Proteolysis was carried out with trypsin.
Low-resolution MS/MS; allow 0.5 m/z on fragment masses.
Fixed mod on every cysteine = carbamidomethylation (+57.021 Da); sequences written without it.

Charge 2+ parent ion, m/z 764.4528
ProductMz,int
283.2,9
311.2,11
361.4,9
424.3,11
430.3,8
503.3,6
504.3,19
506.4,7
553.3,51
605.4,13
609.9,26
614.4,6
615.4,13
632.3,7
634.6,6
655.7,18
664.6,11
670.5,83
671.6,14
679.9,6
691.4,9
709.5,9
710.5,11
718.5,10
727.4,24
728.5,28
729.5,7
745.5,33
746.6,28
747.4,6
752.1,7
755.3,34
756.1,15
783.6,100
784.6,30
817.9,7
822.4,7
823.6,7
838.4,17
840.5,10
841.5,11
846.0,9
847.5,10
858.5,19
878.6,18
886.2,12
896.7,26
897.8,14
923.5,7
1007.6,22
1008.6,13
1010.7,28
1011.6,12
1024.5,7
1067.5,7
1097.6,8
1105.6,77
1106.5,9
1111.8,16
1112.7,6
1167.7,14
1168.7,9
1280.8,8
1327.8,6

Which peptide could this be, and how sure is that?
- SLSETNILPLVITK [99%]

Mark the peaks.
783.6 = y7; 670.5 = y6; 755.3 = p-H2O^2; 745.5 = b7; 784.6 = y7+i; 1010.7 = y9; 728.5 = b7-NH3; 896.7 = y8; 727.4 = b7-H2O; 858.5 = b8; 1111.8 = y10; 897.8 = y8+i; 671.6 = y6+i; 1167.7 = b11; 615.4 = b6-NH3; 1011.6 = y9+i; 841.5 = b8-NH3; 664.6 = y12^2; 840.5 = b8-H2O; 361.4 = y3; 1168.7 = b11+i; 1280.8 = b12; 632.3 = b6; 729.5 = b7-NH3+i; 1112.7 = y10+i; 1327.8 = y12; 614.4 = b6-H2O

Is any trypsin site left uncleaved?
There are none.